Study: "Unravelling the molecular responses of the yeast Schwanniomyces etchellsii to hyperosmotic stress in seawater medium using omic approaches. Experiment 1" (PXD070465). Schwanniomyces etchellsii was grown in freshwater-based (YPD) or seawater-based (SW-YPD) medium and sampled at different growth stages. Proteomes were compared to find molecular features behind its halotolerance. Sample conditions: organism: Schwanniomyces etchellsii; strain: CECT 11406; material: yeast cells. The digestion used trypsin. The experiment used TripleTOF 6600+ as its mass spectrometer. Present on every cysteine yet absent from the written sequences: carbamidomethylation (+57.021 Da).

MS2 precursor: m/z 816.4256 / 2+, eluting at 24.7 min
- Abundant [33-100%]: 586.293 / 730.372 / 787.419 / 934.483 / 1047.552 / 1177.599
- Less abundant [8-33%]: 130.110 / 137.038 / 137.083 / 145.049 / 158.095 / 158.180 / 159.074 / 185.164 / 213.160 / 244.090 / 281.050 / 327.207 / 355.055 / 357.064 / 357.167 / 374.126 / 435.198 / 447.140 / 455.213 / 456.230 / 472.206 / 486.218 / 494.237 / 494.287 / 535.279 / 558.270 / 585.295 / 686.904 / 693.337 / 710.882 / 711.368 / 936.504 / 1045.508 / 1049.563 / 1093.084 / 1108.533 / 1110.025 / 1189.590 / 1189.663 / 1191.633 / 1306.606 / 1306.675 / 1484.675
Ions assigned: {"a(2)": 185.164, "b(2)": 213.160, "b(3)": 327.207, "y(4)": 435.198, "int VNEE": 472.206, "int NEEI": 486.218, "b(5)": 585.295, "y(8)": 787.419, "y(9)": 934.483, "y(10)": 1047.552}
Shortlist:
1) IVNEEIFGPVVACGK - 90%
Calculated mass: 1630.8389 Da; Mass error: -1.4 ppm; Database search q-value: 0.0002; Precursor neutral mass: 1630.837 Da; Order not shown by the fragments: I1-V2, G8-V11, A12-K15